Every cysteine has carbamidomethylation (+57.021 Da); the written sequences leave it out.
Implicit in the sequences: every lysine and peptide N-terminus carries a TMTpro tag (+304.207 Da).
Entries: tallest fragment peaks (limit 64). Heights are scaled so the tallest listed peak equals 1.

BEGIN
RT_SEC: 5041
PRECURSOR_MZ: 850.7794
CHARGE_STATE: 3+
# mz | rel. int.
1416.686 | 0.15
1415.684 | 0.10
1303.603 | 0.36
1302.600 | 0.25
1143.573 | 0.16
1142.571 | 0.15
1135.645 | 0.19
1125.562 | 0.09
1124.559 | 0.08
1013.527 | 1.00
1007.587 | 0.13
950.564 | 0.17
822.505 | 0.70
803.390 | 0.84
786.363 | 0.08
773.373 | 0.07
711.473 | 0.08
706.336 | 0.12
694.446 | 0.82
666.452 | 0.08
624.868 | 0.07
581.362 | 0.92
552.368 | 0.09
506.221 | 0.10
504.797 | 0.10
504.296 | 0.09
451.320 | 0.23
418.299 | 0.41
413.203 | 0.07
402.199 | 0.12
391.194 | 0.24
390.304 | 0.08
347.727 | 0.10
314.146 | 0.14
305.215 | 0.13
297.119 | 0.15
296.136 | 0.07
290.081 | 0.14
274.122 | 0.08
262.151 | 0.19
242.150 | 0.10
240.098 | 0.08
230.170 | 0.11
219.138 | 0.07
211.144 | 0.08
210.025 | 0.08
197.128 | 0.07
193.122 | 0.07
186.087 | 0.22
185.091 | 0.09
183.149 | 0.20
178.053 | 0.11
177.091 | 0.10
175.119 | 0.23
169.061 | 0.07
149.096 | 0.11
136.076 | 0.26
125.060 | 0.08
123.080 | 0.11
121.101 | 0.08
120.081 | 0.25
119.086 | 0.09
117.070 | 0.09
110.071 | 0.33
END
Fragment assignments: 136.076 immonium Y; 175.119 y1; 183.149 int. PL-CO; 185.091 int. PS; 186.087 int. QG; 211.144 int. PL; 242.150 int. LQ; 262.151 y2; 274.122 int. LC; 290.081 int. CE; 305.215 cleaved tag; 314.146 int. QQG; 390.304 a1; 391.194 y3; 402.199 y7++; 413.203 int. PSLD; 418.299 b1; 506.221 y4; 581.362 b2; 666.452 a3; 694.446 b3; 706.336 y6; 786.363 y7-NH3; 803.390 y7; 822.505 b4; 950.564 b5; 1007.587 b6; 1013.527 y9; 1124.559 y10-H2O; 1125.562 y10-H2O isotope; 1135.645 b7; 1142.571 y10; 1143.573 y10 isotope; 1302.600 y11; 1303.603 y11 isotope; 1415.684 y12; 1416.686 y12 isotope
Putative peptide: LYLQQGQLCEPLPSLDESR
Estimated probability: 99%
Alternatives: none
Modified residues: only the fixed ones; Formula: C105[13C]7H181N27[15N]2O36S; Calculated mass: 2549.3120 Da; Precursor mass error: +1.7 ppm; Bonds covered: 16 of 18; Species: Mus musculus; Observed mass: 2549.316 Da

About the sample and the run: Species listed for the study: Acyrthosiphon pisum and Mus musculus. Conditions of this sample: material: tissue membrane protein fraction (pooled TMT mix of six tissues); tmt channels: kidney, heart, brain, liver, brown adipose tissue, white adipose tissue (2 replicates each), tissue mixture; extract: SDC-ACE enriched de-palmitoylated peptides; method: TMTpro labelling, high pH RP fractionation, Orbitrap Exploris 480, HCD; fraction: high pH fraction 04. The digest was prepared with trypsin. Ions fragmented via HCD.